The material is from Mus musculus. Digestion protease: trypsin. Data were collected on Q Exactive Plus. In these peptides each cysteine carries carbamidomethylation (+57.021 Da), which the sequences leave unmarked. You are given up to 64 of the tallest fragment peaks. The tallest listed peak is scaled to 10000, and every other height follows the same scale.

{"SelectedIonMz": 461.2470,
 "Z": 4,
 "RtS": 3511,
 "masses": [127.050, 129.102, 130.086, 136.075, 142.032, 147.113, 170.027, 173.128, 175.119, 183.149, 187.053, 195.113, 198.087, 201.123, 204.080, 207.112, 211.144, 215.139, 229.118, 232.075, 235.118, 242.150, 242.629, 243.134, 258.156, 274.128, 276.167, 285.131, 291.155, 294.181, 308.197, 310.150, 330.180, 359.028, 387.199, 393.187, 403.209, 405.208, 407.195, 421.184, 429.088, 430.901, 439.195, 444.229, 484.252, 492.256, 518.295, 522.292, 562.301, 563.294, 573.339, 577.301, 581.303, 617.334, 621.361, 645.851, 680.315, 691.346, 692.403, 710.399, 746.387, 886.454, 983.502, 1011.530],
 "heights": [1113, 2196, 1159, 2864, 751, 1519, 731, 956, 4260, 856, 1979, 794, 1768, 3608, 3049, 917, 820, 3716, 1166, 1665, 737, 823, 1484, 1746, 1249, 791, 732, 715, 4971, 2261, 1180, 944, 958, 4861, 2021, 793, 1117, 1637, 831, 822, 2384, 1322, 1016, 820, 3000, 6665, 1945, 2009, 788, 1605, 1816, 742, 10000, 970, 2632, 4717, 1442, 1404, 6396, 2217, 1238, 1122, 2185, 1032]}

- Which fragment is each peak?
  y1 (175.119), y3 (387.199), y4 (484.252), y4++ (242.629), y5 (581.303), y5++ (291.155), y8 (886.454), y9 (983.502), y9++ (492.256), y12++ (645.851), y12+++ (430.901), b2 (243.134), b7 (746.387), y5-H2O (563.294), a2 (215.139), internal-PPL (308.197), internal-ATH (310.150), internal-PPAH (403.209), internal-PPPD (407.195), internal-EATH (439.195), internal-PPLPPA (573.339)

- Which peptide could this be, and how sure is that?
  LEATHPPLPPAHPPPDR (firm)

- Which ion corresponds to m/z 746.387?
  m/z 746.387 is labelled b7, which refers to the first 7 residues (LEATHPP), charge 1+.

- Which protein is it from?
  Cyclin-K (Ccnk, O88874), residues 360 to 376.